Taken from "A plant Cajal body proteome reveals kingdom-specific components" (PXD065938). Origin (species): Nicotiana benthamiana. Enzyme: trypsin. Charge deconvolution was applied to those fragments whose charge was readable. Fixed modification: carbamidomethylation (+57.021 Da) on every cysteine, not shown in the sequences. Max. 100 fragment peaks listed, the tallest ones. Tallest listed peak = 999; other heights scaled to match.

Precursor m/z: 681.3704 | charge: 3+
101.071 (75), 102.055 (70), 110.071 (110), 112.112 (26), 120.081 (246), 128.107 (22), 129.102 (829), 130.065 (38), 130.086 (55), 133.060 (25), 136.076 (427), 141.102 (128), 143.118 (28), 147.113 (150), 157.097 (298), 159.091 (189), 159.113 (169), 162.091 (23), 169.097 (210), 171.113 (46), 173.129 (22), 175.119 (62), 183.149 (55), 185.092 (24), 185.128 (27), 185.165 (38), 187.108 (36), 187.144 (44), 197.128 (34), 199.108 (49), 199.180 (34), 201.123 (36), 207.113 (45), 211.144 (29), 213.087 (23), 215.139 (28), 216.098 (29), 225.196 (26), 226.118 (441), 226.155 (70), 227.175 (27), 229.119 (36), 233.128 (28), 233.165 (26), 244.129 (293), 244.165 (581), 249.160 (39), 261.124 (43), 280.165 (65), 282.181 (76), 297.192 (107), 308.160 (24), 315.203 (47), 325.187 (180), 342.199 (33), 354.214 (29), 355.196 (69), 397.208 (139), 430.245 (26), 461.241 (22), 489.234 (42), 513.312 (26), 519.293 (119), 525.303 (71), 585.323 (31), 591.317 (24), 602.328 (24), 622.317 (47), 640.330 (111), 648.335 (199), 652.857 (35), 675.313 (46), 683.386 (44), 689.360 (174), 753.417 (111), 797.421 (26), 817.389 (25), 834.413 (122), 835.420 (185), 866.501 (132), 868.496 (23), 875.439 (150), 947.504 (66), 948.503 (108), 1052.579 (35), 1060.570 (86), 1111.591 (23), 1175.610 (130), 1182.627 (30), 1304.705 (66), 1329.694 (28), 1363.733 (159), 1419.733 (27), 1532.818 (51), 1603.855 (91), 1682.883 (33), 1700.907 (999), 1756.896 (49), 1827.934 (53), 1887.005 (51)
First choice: GVSVPALDKDILWEFQPK
Est. probability: 0.99
Modified residues: none
Chemical formula: C96H148N22O27
Calculated monoisotopic mass: 2041.0884 Da
Precursor error: +0.5 ppm
Intensity explained: 55%
Fragment annotation: 101.071 Imm-Q, 102.055 Imm-E, 120.081 Imm-F, 129.102 a2, 130.086 y1-NH3, 141.102 int(PA-CO), 147.113 y1, 157.097 b2, 159.091 Imm-W, 159.113 int(VS-CO), 169.097 int(PA), 185.128 int(AL), 187.108 int(VS), 197.128 int(VP), 199.180 int(IL-CO), 201.123 int(LD-CO), 226.118 b3-H2O, 226.155 y2-H2O, 227.175 int(IL), 229.119 int(LD), 244.129 b3, 244.165 y2, 282.181 int(PAL), 325.187 b4-H2O, 354.214 y3-H2O, 355.196 y3-NH3, 397.208 int(PALD), 519.293 y4, 525.303 int(PALDK), 640.330 int(PALDKD), 648.335 y5, 817.389 y6-NH3, 834.413 y6, 947.504 y7, 948.503 b17++, 1175.610 y9, 1682.883 y14-NH3